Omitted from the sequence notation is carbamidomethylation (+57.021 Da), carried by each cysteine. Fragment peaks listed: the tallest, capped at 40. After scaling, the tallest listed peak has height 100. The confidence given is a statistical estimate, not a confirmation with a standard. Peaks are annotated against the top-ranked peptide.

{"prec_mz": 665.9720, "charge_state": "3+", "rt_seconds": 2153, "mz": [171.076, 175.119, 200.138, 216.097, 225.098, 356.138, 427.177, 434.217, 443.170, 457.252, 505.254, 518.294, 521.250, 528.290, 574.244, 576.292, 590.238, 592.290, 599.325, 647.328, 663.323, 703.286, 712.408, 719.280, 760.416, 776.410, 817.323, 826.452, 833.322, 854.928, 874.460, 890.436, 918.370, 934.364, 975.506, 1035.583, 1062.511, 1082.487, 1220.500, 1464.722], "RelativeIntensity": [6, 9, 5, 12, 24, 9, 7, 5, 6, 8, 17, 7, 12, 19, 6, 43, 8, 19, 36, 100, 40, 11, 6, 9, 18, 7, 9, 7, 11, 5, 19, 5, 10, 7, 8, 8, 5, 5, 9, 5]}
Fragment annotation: 175.12 = y1 | 434.22 = y3 | 505.25 = y4 | 576.29 = y5 | 647.33 = y6 | 760.42 = y7 | 874.46 = y8 | 975.51 = y9 | 225.10 = b2 | 443.17 = b4 | 590.24 = b5 | 719.28 = b6 | 833.32 = b7 | 934.36 = b8 | 216.10 = int(NT) | 356.14 = int(HM[+15.9949]A)
Top hit: SHM[+15.9949]AFENTSTNIAAAQMR
Estimated confidence: 0.98
Other contenders: none in contention
Molecular formula: C81H130N26O29S2
Share of listed intensity explained: 54%
Protein: UTP--glucose-1-phosphate uridylyltransferase (SMACR_04810, A0A8S8ZWD4)
Order not shown by the fragments: S1-H2, M3-A4, Q16-M17

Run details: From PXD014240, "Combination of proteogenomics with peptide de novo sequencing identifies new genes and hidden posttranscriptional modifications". This one is from Sordaria macrospora. Recorded for this sample: strain: R19027 (wild type); genotype: wild type; genome: PRJNA391581; material: mycelium; time: 7 days; medium: BMM liquid medium; method: trypsin digestion, pH 8. Digestion of the proteins employed trypsin.